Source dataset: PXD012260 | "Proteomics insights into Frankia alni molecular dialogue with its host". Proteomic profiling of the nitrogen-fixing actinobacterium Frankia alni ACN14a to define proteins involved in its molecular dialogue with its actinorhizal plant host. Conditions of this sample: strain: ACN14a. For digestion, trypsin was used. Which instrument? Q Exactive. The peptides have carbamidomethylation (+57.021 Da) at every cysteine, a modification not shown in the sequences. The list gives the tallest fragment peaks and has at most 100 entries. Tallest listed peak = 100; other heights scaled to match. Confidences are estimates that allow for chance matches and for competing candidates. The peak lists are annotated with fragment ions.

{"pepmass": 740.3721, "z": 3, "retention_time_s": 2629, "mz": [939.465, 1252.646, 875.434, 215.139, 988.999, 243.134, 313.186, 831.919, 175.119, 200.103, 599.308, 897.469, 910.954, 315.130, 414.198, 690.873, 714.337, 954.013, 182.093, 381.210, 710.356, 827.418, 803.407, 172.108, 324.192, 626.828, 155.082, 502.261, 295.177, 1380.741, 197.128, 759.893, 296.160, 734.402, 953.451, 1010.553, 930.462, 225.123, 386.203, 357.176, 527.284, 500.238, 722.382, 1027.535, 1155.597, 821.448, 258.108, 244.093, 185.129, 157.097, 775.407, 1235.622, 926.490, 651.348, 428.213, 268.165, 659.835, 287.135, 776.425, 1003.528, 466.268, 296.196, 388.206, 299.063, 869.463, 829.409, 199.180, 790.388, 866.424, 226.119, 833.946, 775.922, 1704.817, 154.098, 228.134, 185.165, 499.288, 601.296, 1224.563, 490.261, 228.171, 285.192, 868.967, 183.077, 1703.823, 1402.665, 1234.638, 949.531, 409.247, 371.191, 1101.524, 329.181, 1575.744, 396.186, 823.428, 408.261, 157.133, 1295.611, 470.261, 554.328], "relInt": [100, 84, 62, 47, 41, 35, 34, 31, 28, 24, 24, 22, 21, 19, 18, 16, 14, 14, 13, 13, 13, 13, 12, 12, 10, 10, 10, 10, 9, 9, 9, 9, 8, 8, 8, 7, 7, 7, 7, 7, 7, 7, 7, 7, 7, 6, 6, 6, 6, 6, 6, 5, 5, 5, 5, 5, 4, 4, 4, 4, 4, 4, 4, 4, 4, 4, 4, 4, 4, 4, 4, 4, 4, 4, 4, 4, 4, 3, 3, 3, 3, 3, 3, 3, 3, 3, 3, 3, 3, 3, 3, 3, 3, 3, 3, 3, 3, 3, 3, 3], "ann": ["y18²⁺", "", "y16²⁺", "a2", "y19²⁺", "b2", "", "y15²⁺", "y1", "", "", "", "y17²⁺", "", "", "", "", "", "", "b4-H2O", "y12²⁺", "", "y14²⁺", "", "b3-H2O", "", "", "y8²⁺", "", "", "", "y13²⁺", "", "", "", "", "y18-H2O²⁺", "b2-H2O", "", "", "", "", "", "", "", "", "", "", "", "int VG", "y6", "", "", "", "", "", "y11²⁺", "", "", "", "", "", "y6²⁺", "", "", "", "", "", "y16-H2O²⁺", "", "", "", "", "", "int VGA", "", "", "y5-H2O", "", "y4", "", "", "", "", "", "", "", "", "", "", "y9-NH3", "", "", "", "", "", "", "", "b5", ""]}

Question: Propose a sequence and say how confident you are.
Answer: ELVGASGSVTTVDIDREVTDR
Match confidence: 90%
Looks chimeric with: QAIIGADAVKPGATVIDVGMHR [z=3] - b2 200.103, b3 313.186, y4 500.238, b6 554.328, y5 599.308, y6 714.337, y7 827.418, y8 926.490, y9 1027.535, y11 1155.597, y12 1252.646, y13 1380.741